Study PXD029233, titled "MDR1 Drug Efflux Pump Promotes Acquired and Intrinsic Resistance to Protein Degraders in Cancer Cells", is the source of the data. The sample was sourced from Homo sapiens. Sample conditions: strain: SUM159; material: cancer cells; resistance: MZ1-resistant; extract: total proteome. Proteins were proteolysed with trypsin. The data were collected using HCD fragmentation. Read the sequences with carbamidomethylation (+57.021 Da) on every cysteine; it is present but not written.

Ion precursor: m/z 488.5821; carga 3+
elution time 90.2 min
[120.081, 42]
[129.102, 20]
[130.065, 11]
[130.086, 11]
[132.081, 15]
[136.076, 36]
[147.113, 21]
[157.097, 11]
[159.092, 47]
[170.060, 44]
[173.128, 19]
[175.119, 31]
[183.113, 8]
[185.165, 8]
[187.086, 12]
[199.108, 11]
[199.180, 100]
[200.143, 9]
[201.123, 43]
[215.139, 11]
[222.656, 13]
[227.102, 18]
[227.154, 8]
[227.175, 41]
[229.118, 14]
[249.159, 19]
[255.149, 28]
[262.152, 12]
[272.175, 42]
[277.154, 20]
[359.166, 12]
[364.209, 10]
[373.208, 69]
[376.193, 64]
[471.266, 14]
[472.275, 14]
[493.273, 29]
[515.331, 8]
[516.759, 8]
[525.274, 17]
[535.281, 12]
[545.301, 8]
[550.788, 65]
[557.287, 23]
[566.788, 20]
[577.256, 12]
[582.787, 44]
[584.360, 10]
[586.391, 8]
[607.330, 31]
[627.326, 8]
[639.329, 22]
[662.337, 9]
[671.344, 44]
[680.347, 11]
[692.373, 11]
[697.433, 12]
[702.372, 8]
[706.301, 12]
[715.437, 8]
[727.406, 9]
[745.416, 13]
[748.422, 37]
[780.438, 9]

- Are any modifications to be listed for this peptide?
  Yes. Modification entry: oxidation on M6.

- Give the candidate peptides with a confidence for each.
  WIDLTM[Oxidation]EDIRR
Confidence in the match: very high

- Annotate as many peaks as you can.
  {"175.12": "y1", "222.66": "y3 2+", "525.27": "y8 2+", "582.79": "y9 2+", "639.33": "y10 2+", "671.34": "y5-NH3", "493.27": "y8-CH4SO 2+", "516.76": "y8-NH3 2+", "550.79": "y9-CH4SO 2+", "607.33": "y10-CH4SO 2+", "272.18": "a2", "159.09": "imm(W)"}

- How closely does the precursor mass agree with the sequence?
  The mass error is +0.4 ppm, as the calculated m/z is 488.5819.